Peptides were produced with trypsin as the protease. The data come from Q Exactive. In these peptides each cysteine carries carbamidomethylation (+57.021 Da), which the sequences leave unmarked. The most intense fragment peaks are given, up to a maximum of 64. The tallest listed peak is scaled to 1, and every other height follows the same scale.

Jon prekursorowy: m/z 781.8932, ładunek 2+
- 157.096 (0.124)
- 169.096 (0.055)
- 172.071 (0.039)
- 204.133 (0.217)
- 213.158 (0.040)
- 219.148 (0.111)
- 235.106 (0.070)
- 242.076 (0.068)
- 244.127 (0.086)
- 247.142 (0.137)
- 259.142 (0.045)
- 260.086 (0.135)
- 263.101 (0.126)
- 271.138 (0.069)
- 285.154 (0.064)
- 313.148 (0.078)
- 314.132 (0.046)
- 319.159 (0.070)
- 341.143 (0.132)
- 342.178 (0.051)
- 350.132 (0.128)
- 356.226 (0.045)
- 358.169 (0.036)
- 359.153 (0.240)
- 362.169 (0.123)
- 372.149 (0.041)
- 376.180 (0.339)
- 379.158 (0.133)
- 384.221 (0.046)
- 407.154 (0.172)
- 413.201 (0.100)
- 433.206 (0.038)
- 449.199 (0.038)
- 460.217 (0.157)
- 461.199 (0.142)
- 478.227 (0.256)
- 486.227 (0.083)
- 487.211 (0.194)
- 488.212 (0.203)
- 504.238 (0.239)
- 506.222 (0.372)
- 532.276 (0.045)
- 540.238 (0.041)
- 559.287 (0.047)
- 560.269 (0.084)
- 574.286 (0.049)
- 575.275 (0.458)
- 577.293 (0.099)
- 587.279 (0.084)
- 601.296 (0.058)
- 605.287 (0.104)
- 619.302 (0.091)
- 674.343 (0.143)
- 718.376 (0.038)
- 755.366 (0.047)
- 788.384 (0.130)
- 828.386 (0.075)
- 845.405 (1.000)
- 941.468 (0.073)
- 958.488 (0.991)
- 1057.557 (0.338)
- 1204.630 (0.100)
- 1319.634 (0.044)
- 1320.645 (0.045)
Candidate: VGSDFVLGNVAQGDGK
Chance of being right: 0.99
Monoisotopic mass: 1561.7736 Da
Mass error: -1.1 ppm
Intensity explained: 85%
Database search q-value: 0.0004
Precursor neutral mass: 1561.772 Da
Order not fixed by the main ion series: V1-G2, G15-K16
Matched peaks:
157.096	b2
172.071	int GN
204.133	y2
213.158	int VL
219.148	int FV-CO
235.106	int DF-CO
242.076	int GSD-H2O
244.127	b3
247.142	int FV
260.086	int GSD
263.101	int DF
271.138	int GNV
285.154	int LGN
319.159	y3
341.143	b4-H2O
342.178	int GNVA
350.132	int SDF
358.169	y4-H2O
359.153	b4
362.169	int DFV
372.149	int AQGD
376.180	y4
384.221	int VLGN
407.154	int GSDF
449.199	int SDFV
478.227	a5
486.227	y5-H2O
487.211	y5-NH3
488.212	b5-H2O
504.238	y5
506.222	b5
575.275	y6
577.293	a6
587.279	b6-H2O
605.287	b6
674.343	y7
718.376	b7
788.384	y8
828.386	y9-NH3
845.405	y9
941.468	y10-NH3
958.488	y10
1057.557	y11
1204.630	y12